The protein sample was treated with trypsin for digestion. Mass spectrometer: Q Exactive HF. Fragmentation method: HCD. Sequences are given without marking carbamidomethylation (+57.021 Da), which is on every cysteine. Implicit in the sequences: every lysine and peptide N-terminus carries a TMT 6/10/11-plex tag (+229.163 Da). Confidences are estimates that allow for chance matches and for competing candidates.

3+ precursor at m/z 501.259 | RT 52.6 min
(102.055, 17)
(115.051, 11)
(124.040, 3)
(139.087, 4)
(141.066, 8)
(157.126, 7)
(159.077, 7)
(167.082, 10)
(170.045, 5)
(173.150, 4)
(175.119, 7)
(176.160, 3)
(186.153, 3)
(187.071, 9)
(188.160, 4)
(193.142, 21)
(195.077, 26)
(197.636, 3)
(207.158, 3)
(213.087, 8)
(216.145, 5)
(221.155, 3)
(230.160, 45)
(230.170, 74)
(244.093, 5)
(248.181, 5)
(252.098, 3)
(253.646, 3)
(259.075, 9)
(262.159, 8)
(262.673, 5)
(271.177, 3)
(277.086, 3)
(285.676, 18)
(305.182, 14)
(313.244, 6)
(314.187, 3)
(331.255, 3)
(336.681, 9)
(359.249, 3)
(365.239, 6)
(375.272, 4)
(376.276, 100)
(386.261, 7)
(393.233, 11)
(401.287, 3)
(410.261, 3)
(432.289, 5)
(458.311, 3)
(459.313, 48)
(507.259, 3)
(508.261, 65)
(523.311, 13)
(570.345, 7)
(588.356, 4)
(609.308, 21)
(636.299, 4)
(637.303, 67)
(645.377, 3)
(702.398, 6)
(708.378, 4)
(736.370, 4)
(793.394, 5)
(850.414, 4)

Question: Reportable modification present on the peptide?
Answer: Reportable modification: yes; oxidation on M8.

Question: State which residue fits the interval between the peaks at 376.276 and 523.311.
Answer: The peaks are 147.035 apart, matching methionine (M) with oxidation with residue mass 147.035.

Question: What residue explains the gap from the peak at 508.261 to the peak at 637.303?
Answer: Gap: 129.042 | Match: glutamate (E) | Residue mass: 129.043

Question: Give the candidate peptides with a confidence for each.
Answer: YDEVGGEM[Oxidation]K
Match probability: 99%

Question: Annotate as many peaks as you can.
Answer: immonium E at 102.055, y_2-CH4SO++ at 230.160, tag ion at 230.170, internal-GGE at 244.093, y_2-NH3++ at 253.646, y_2++ at 262.159, y_1-NH3 at 359.249, a_1 at 365.239, y_1 at 376.276, b_1 at 393.233, y_2-CH4SO at 459.313, b_2 at 508.261, y_2 at 523.311, y_3-CH4SO at 588.356, a_3 at 609.308, b_3 at 637.303, y_4-CH4SO at 645.377, y_5-CH4SO at 702.398, a_4 at 708.378, b_4 at 736.370, b_5 at 793.394, b_6 at 850.414

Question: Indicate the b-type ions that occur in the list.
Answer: b1, b2, b3, b4, b5 and b6.

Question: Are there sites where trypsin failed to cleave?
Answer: There are none.

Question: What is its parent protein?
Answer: Tr-type G domain-containing protein (EHUX00137_LOCUS28554, A0A6V2T6A1), residues 275 to 283; the same sequence is also encoded elsewhere (other genes: 2).

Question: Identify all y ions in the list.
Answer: y1 and y2.